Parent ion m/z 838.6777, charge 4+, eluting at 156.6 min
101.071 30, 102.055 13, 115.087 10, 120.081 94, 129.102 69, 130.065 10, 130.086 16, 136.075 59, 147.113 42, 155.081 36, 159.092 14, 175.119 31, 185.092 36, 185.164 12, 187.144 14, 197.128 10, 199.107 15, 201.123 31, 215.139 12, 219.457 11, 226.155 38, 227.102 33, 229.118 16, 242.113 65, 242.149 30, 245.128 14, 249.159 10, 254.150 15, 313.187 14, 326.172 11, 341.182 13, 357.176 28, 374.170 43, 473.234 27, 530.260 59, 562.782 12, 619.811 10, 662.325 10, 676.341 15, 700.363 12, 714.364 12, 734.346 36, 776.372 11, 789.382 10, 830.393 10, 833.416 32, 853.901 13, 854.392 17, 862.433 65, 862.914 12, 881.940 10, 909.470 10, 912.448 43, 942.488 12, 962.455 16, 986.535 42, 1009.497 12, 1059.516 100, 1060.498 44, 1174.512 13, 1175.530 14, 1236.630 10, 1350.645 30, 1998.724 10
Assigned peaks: 147.113: y1; 734.346: y6; 833.416: y7; 962.455: y8; 1059.516: y9; 530.260: y9 2+; 215.139: b2; 862.433: b8; 1009.497: b9; 1236.630: b11; 1350.645: b12; 129.102: y1-H2O; 130.086: y1-NH3; 197.128: b2-H2O; 254.150: b5-H2O 2+; 341.182: b7-H2O 2+; 789.382: b14-NH3 2+; 853.901: b15-NH3 2+; 187.144: a2; 242.113: int(PGS); 357.176: int(QID); 374.170: int(PFE); 473.234: int(PFEV); 101.071: immonium Q; 102.055: immonium E; 120.081: immonium F; 136.075: immonium Y
Leading candidate: LTRPGSSYFNLNPFEVLQIDPEVTDEEIK with an M+1 precursor
Estimated probability: 0.60
Other possibilities: LTRPGSSYFNLN(+0.98)PFEVLQIDPEVTDEEIK, probability 0.25
Source protein: DnaJ homolog subfamily C member 8 (DNAJC8, O75937); Position in protein: 46-74; Taxon: Homo sapiens; Measured neutral mass: 3350.682 Da (M+1 peak)

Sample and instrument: In terms of species, the sample is from Homo sapiens. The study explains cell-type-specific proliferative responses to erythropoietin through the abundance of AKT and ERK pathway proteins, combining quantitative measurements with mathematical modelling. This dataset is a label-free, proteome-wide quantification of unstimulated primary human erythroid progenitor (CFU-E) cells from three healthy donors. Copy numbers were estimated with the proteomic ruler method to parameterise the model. Experimental condition: strain: primary erythroid progenitor (CFU-E) cells; material: whole cell lysate; clinical group: healthy donor; treatment: unstimulated, growth factor deprived; method: label-free LC-MS/MS, Q Exactive. Proteins were subjected to digestion with trypsin. Ion dissociation was performed by HCD.